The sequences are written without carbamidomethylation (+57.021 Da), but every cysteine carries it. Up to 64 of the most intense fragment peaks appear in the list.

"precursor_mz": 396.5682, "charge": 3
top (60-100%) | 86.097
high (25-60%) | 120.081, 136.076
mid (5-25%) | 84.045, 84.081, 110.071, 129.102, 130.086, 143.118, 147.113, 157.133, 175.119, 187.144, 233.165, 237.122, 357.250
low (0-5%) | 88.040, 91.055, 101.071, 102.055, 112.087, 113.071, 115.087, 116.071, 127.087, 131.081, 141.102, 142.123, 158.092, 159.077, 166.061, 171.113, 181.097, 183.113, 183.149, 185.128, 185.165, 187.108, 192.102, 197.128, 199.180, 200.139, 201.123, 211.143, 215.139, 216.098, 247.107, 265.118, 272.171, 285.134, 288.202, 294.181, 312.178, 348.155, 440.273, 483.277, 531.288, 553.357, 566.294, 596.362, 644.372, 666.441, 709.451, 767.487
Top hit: unassigned

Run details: The peptides result from digestion with trypsin. Note that fragmentation was by HCD.